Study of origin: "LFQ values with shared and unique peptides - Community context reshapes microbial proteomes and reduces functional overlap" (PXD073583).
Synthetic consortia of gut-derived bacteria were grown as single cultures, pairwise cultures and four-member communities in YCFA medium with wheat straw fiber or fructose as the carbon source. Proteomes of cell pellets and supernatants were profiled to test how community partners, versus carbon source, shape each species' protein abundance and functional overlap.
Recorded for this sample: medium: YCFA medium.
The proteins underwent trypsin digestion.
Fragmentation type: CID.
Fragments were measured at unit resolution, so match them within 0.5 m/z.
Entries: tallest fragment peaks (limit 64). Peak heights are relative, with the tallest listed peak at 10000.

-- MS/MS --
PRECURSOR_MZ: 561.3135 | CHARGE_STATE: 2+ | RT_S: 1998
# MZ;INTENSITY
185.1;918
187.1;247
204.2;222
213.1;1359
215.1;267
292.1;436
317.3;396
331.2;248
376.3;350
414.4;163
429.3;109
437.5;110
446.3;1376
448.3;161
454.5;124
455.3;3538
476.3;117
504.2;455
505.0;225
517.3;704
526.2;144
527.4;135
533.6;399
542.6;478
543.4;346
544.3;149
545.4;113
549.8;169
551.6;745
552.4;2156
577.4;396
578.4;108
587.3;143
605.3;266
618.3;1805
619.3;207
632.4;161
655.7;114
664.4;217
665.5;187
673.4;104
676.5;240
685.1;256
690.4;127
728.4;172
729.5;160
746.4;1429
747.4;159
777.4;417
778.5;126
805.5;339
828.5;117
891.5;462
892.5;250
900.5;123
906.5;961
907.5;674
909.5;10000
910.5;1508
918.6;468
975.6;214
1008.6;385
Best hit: IVYQTAELGK
P(correct): 99%
Modifications: none
Chemical formula: C51H84N12O16
Monoisotopic mass: 1120.6128 Da
Backbone bonds with an ion: 9 of 9
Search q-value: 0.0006
Species: Butyrivibrio fibrisolvens
Precursor neutral mass: 1120.612 Da
Assignments:
  204.2 y2
  317.3 y3
  446.3 y4
  517.3 y5
  618.3 y6
  746.4 y7
  909.5 y8
  455.3 y8^2
  1008.6 y9
  213.1 b2
  376.3 b3
  504.2 b4
  605.3 b5
  676.5 b6
  805.5 b7
  918.6 b8
  975.6 b9
  187.1 y2-NH3
  891.5 y8-H2O
  185.1 a2
  577.4 a5
  777.4 a7
  552.4 p-H2O^2
  619.3 y6 13C
  747.4 y7 13C
  910.5 y8 13C